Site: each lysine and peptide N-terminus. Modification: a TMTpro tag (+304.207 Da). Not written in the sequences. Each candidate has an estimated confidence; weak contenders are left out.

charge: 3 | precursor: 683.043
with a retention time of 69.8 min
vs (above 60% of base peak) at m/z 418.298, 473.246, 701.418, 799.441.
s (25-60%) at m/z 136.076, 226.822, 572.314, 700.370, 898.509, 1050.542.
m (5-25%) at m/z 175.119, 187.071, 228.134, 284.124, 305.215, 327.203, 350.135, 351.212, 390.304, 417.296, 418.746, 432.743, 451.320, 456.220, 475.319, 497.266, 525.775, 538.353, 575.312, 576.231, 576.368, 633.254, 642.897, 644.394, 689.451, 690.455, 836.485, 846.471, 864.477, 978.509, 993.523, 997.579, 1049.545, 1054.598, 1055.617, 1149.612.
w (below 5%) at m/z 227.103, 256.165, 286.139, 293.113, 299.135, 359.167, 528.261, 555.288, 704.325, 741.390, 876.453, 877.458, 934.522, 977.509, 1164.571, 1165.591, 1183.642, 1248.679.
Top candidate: IPEGYEGVVVQVPNSR - confident
Mods: only the fixed ones | Theoretical neutral mass: 2046.1070 Da | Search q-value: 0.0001 | Protein: UDP-N-acetylmuramoyl-L-alanyl-D-glutamate--2,6-diaminopimelate ligase (murE, Q6MIF4) | Measured neutral mass: 2046.107 Da
Fragment assignments: 175.119: y1, 473.246: y4, 572.314: y5, 700.370: y6, 799.441: y7, 898.509: y8, 997.579: y9, 1054.598: y10, 1183.642: y11, 418.298: b1, 644.394: b3, 701.418: b4, 864.477: b5, 993.523: b6, 1050.542: b7, 1149.612: b8, 1248.679: b9, 359.167: y3-NH3, 456.220: y4-NH3, 555.288: y5-NH3, 846.471: b5-H2O, 390.304: a1, 836.485: a5, 187.071: internal EG, 227.103: internal PE, 228.134: internal VQ, 256.165: internal GVV, 284.124: internal PEG, 286.139: internal EGV, 293.113: internal YE, 299.135: internal PNS, 327.203: internal VVQ, 350.135: internal EGY, 576.231: internal PEGYE, 633.254: internal PEGYEG, 136.076: Imm-Y, 305.215: whole tag

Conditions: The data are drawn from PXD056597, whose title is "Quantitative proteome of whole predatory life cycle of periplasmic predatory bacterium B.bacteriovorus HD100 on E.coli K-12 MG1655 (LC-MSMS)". This sample is of Bdellovibrio bacteriovorus HD100 origin. Experimental condition: strain: HD100 and K-12 MG1655; material: cell pellet; genotype: wild type; medium: Ca/HEPES buffer. The proteins had been digested by trypsin. Measured on Orbitrap Fusion Lumos.